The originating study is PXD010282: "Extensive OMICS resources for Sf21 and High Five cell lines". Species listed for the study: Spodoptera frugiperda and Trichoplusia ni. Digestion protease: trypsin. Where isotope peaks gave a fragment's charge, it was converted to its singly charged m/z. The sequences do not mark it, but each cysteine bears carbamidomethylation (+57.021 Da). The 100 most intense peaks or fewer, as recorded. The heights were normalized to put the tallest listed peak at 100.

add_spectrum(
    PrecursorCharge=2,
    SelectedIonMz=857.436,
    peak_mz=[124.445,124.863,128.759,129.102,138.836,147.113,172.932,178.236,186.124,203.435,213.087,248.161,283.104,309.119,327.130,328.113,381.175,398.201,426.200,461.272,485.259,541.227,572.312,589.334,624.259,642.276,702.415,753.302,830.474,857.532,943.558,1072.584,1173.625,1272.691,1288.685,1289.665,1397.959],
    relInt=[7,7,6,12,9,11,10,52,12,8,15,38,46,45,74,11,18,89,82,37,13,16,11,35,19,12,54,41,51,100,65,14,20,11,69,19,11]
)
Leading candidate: [Gln->pyro-Glu]-QTNVDTELQLQNVTK
Estimated confidence: 99%
Other possibilities: none in contention
PTMs: cyclisation to pyroglutamate on the N-terminus | Chemical formula: C72H120N20O28 | Theoretical neutral mass: 1712.8581 Da | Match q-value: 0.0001 | Protein: E3 ubiquitin-protein ligase (LOC113494377, A0A7E5VJM2) | Precursor neutral mass: 1712.857 Da
Peak assignments:
129.102 → y1-H2O
147.113 → y1
213.087 → b2
248.161 → y2
309.119 → b3-H2O
327.130 → b3
398.201 → a4
426.200 → b4
461.272 → y4
541.227 → b5
572.312 → y5-NH3
589.334 → y5
624.259 → b6-H2O
642.276 → b6
702.415 → y6
753.302 → b7-H2O
830.474 → y7
943.558 → y8
1288.685 → y11